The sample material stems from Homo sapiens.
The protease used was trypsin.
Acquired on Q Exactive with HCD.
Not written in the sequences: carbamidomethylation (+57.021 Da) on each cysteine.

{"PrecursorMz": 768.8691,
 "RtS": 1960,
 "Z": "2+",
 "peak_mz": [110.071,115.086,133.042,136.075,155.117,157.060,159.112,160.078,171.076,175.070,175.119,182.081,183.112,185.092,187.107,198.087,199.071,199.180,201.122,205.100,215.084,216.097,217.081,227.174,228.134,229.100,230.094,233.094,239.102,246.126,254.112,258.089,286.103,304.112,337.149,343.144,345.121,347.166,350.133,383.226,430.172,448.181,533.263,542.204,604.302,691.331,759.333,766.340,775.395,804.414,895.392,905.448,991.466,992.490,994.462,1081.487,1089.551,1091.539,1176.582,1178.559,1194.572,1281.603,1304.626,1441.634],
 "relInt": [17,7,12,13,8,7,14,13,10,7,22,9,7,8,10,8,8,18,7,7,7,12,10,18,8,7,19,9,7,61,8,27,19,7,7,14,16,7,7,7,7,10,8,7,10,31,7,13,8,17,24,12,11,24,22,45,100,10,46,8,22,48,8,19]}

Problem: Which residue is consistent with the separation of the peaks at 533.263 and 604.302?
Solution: Observed difference: 71.039. Matching residue: alanine (A). Residue mass: 71.037.

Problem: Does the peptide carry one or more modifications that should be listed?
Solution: Nope.

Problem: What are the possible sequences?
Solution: MTQSPSTLSASVGDR
Chance of being right: 0.99

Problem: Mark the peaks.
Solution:
mz,ion
175.119,y1
347.166,y3
533.263,y5
604.302,y6
691.331,y7
804.414,y8
905.448,y9
992.490,y10
1089.551,y11
1176.582,y12
1304.626,y13
233.094,b2
448.181,b4
215.084,b2-H2O
343.144,b3-H2O
430.172,b4-H2O
205.100,a2